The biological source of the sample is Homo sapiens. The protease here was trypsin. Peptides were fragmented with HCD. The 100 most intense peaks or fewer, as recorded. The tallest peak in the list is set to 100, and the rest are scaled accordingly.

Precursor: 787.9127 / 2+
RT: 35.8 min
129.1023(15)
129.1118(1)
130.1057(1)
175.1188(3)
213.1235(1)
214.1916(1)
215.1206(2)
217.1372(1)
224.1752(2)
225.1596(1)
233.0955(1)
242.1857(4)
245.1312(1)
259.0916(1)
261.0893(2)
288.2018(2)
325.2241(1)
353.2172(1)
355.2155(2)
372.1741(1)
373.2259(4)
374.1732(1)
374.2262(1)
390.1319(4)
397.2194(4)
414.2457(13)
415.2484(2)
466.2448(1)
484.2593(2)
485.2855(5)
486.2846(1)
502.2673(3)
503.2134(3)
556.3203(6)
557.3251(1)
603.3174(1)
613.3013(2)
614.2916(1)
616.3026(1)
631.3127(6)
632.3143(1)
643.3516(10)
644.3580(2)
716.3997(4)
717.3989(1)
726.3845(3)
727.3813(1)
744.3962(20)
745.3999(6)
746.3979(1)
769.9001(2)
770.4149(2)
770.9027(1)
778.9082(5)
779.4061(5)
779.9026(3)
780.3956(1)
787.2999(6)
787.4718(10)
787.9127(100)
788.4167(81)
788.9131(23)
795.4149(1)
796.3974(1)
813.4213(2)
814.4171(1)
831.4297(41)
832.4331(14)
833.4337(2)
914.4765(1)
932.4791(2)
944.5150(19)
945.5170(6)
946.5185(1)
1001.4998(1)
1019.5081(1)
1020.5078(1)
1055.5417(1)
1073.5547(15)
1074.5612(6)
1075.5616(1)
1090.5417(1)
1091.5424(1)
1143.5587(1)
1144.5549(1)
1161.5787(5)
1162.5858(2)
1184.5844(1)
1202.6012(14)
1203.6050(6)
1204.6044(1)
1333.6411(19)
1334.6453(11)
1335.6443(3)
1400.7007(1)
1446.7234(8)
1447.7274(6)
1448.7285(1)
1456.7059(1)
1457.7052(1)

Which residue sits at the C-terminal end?
The residue is arginine (R).

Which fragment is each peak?
175.1188  y1
414.2457  y4
485.2855  y5
556.3203  y6
643.3516  y7
944.5150  y10
1073.5547  y11
1202.6012  y12
1333.6411  y13
1446.7234  y14
242.1857  b2
373.2259  b3
502.2673  b4
631.3127  b5
744.3962  b6
831.4297  b7
932.4791  b8
1019.5081  b9
1090.5417  b10
1161.5787  b11
1400.7007  b14
397.2194  y4-NH3
1055.5417  y11-H2O
1184.5844  y12-H2O
224.1752  b2-H2O
225.1596  b2-NH3
355.2155  b3-H2O
484.2593  b4-H2O
613.3013  b5-H2O
614.2916  b5-NH3
726.3845  b6-H2O
813.4213  b7-H2O
1001.4998  b9-H2O
1143.5587  b11-H2O
1144.5549  b11-NH3
214.1916  a2
603.3174  a5
716.3997  a6
778.9082  precursor-H2O 2+
787.9127  precursor 2+
217.1372  internal LM-CO
233.0955  internal ME-CO
245.1312  internal LM
259.0916  internal EE
261.0893  internal ME
372.1741  internal EEI
374.1732  internal LME
390.1319  internal MEE
503.2134  internal LMEE
129.1118  imm R
374.2262  b3 isotope
415.2484  y4 isotope
486.2846  y5 isotope
557.3251  y6 isotope
632.3143  b5 isotope
644.3580  y7 isotope
717.3989  a6 isotope
727.3813  b6-H2O isotope
745.3999  b6 isotope
746.3979  b6 2nd isotope
779.4061  precursor-H2O 2+ isotope
779.9026  precursor-H2O 2+ 2nd isotope
788.4167  precursor 2+ isotope
788.9131  precursor 2+ 2nd isotope
832.4331  b7 isotope
833.4337  b7 2nd isotope
945.5170  y10 isotope
946.5185  y10 2nd isotope
1020.5078  b9 isotope
1074.5612  y11 isotope
1075.5616  y11 2nd isotope
1091.5424  b10 isotope
1162.5858  b11 isotope
1203.6050  y12 isotope
1204.6044  y12 2nd isotope
1334.6453  y13 isotope
1335.6443  y13 2nd isotope
1447.7274  y14 isotope
1448.7285  y14 2nd isotope

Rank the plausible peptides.
KLMEEISTSAAPAAR
Estimated confidence: almost certain

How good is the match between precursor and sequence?
Using the theoretical m/z of 787.9140, one obtains an error of -1.6 ppm.

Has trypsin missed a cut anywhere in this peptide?
Number missed: 1, directly after K1.

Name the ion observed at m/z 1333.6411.
The signal at m/z 1333.6411 corresponds to y13, namely the last 13 residues (MEEISTSAAPAAR), charge 1+.